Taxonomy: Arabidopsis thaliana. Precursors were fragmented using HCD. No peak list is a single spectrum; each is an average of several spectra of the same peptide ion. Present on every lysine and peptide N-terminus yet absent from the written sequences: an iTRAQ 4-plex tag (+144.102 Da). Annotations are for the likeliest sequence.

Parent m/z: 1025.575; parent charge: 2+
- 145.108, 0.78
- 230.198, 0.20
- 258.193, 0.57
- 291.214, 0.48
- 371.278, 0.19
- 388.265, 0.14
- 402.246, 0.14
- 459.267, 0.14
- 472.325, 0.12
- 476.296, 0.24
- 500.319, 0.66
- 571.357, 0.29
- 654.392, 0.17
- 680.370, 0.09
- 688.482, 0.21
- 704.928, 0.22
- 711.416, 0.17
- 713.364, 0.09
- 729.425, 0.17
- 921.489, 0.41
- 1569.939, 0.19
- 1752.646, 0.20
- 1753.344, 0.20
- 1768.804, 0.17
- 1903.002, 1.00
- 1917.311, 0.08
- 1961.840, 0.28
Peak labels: tag ion (145.108), b_3 (500.319), b_1 (258.193), y_1 (291.214), y_8 (921.489), b_4 (571.357), y_3 (476.296), a_1 (230.198), b_2 (371.278), b_5-H2O (654.392), b_6 (729.425), b_6-H2O (711.416), y_3-NH3 (459.267), y_2-NH3 (402.246), a_3 (472.325)
Best match: LLEATGISTVPGSGFGQK (99%)
Theoretical neutral mass: 2049.1350 Da
Intensity explained: 62%
Cleavages seen: 8 of 17
Order taken from the database: T5-G6, I7-V10, P11-F15, G16-Q17